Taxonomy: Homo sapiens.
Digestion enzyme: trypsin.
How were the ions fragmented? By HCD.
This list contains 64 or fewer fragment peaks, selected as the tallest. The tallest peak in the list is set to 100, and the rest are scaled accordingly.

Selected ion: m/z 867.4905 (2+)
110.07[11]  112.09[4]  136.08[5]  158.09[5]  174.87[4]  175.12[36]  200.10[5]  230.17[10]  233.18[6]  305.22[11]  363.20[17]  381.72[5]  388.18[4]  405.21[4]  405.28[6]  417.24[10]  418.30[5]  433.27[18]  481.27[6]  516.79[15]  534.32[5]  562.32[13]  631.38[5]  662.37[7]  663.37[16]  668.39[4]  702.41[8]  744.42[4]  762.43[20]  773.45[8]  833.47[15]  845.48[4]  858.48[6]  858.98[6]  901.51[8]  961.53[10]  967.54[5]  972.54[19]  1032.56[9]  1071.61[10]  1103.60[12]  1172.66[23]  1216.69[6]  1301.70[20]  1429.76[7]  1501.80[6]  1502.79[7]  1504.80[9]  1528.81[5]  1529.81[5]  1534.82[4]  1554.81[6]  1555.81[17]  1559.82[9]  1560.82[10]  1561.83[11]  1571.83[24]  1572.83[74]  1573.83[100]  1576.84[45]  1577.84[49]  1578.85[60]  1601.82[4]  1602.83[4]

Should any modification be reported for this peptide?
Yep: a TMTpro tag on the N-terminus.

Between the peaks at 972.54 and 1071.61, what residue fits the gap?
The gap is 99.07, which matches valine (V), residue mass 99.07.

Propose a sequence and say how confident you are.
[TMTpro]-QETVAQAALLTER
Confidence in the match: confident

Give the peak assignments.
175.12,y1
405.21,y3
631.38,y5
702.41,y6
773.45,y7
901.51,y8
972.54,y9
1071.61,y10
1172.66,y11
1301.70,y12
433.27,b1
562.32,b2
663.37,b3
762.43,b4
833.47,b5
961.53,b6
1032.56,b7
1103.60,b8
1216.69,b9
158.09,y1-NH3
388.18,y3-NH3
744.42,b4-H2O
405.28,a1
534.32,a2
858.48,p-H2O 2+
858.98,p-NH3 2+
112.09,Imm-R-NH3
305.22,whole tag

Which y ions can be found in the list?
y1, y3, y5, y6, y7, y8, y9, y10, y11 and y12.